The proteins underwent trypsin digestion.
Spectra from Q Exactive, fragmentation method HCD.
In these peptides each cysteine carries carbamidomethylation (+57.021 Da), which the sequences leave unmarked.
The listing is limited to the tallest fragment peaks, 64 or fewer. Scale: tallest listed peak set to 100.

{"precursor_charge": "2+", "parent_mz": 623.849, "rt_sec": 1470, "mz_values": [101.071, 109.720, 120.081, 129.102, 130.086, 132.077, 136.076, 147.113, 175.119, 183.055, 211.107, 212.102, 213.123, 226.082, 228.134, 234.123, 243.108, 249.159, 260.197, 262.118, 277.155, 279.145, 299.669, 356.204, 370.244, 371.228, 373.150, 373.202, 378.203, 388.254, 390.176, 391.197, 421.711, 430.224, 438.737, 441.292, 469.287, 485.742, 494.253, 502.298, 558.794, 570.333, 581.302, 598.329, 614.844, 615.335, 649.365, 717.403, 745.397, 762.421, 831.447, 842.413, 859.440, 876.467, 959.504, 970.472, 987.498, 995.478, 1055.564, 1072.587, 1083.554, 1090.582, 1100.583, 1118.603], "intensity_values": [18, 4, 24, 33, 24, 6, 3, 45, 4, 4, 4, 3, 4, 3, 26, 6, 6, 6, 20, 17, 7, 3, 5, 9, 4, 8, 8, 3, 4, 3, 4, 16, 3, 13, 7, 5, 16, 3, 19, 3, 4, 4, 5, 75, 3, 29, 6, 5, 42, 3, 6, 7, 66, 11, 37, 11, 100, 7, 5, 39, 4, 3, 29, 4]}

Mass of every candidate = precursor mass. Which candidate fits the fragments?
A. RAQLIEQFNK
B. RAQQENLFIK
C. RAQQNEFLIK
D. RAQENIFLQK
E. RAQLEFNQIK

RAQLEFNQIK (E).

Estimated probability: 99%
Peak identities:
ion	m/z
Imm-Q	101.071
Imm-F	120.081
y1-18	129.102
y1-17	130.086
y1	147.113
internal FN-28	234.123
internal NQ	243.108
y2	260.197
internal FN	262.118
b5^2	299.669
b3	356.204
y3-18	370.244
y3-17	371.228
b6^2	373.202
y3	388.254
internal FNQ	390.176
b7-17^2	421.711
b7^2	430.224
a4	441.292
b4	469.287
b8-17^2	485.742
b8^2	494.253
y4	502.298
a5	570.333
b5-17	581.302
b5	598.329
precursor-18^2	614.844
precursor-17^2	615.335
y5	649.365
a6	717.403
b6	745.397
a7	831.447
b7-17	842.413
b7	859.440
a8	959.504
b8-17	970.472
b8	987.498
a9	1072.587
b9-17	1083.554
y9	1090.582
b9	1100.583